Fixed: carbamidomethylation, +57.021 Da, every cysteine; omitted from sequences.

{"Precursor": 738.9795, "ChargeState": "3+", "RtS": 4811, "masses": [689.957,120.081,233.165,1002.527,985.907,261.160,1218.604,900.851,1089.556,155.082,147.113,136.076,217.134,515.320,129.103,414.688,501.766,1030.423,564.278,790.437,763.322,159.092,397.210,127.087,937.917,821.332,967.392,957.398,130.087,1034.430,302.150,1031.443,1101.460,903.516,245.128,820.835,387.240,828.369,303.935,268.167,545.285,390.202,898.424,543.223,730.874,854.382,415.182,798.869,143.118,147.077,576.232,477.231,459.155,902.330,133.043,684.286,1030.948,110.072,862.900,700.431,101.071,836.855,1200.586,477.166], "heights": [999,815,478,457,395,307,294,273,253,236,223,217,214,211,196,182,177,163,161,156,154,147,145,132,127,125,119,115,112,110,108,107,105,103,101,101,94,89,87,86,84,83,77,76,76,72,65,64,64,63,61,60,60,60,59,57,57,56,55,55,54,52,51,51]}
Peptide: FPGLCDYNFASDCRDSYK (confidence 0.99)
Modified residues: only the fixed ones | Molecular formula: C96H135N25O32S2 | Error: +0.9 ppm | Explained intensity: 53% | Organism: Mus musculus | Order not shown by the fragments: Y7-N8, S11-D12, C13-D15, S16-Y17
Ions assigned:
* 120.081 = immonium F
* 129.103 = y1-H2O
* 130.087 = y1-NH3
* 133.043 = immonium C(cam)
* 136.076 = immonium Y
* 147.077 = y2-NH3^2
* 147.113 = y1
* 217.134 = a2
* 245.128 = b2
* 268.167 = internal PGL
* 302.150 = b3
* 397.210 = y3
* 414.688 = y6^2
* 543.223 = internal PGLCD
* 689.957 = y17^3
* 763.322 = y12^2
* 820.835 = y13^2
* 821.332 = y13^2+i
* 828.369 = y6
* 900.851 = y14^2
* 957.398 = y15^2
* 967.392 = b8
* 985.907 = y16^2
* 1030.423 = y8
* 1034.430 = y17^2
* 1101.460 = y9

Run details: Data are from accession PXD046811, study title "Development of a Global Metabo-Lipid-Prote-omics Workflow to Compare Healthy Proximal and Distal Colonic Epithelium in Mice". The biological material was derived from Mus musculus. Sample conditions: genotype: wild type; health: healthy. Peptides were generated by digestion with trypsin. How were the spectra acquired? On Q Exactive HF-X, using HCD.